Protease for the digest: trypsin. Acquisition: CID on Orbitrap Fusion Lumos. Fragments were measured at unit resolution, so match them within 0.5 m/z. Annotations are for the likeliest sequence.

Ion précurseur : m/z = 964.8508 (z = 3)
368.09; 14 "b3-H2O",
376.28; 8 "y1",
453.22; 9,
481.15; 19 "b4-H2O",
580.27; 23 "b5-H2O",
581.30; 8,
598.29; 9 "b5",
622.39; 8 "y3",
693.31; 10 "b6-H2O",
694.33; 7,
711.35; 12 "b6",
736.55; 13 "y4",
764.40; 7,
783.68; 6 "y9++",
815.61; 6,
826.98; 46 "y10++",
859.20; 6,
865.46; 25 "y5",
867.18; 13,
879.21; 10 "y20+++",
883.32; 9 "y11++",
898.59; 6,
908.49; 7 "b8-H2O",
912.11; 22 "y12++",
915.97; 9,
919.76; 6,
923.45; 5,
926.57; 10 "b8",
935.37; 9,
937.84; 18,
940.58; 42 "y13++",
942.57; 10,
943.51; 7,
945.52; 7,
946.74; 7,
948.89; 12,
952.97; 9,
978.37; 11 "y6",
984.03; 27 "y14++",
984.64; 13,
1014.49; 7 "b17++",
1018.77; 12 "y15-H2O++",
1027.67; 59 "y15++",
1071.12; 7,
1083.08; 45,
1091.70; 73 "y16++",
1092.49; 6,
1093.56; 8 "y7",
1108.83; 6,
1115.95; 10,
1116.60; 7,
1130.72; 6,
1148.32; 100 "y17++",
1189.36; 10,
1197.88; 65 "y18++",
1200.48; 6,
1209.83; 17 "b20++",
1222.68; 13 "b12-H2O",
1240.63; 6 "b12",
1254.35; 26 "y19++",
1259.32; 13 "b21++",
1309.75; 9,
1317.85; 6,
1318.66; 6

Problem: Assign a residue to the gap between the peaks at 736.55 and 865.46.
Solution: The gap equals 128.91 and corresponds to glutamate (E), which has a residue mass of 129.04.

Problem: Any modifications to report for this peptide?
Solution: Yes (a TMT 6/10/11-plex tag on K14, oxidation on M20 and a TMT 6/10/11-plex tag on K22).

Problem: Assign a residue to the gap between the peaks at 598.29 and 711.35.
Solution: The separation is 113.06, consistent with leucine or isoleucine (L/I) at residue mass 113.08.

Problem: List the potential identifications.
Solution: EQQIVIQSSGGLSK(+229.16)DDIENM(+15.99)VK(+229.16)
Estimated probability: 0.99

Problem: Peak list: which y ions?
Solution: y1, y3, y4, y5, y6, y7, y9, y10, y11, y12, y13, y14, y15, y16, y17, y18, y19 and y20.

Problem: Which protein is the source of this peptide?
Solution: Stress-70 protein, mitochondrial (HSPA9, P38646), residues 542 to 563.